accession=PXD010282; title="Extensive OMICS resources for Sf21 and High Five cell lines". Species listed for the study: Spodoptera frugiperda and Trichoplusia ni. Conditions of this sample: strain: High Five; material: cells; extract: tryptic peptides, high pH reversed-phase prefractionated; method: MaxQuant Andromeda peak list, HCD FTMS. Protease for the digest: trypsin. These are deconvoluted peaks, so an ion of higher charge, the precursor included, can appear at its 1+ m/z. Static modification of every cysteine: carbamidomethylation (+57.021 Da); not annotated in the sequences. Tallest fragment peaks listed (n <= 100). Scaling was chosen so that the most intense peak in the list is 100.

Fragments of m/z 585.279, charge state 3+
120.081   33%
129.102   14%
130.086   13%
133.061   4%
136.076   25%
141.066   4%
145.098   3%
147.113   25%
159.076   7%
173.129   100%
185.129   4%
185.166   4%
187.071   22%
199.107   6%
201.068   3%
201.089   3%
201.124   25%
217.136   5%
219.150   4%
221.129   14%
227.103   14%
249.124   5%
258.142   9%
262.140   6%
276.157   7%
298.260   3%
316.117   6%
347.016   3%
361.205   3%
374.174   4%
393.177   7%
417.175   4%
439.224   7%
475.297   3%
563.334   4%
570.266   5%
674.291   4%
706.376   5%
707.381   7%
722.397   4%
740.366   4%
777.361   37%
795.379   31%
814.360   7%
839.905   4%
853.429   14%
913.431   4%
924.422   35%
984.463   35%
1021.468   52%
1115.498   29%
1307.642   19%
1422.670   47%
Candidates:
  SLMDQARPDVAMYEK [99%]
PTMs: none
Elemental formula: C74H120N20O25S2
Monoisotopic mass: 1752.8175 Da
Matched intensity: 45%
Cleavages seen: 8 of 14
Organism: Trichoplusia ni
Annotated peaks:
m/z 129.102: y1-18
m/z 130.086: y1-17
m/z 136.076: Imm-Y
m/z 147.113: y1
m/z 173.129: a2
m/z 201.124: b2
m/z 258.142: y2-18
m/z 276.157: y2
m/z 439.224: y3
m/z 570.266: y4
m/z 740.366: y6
m/z 777.361: y13^2
m/z 1307.642: y11
m/z 1422.670: y12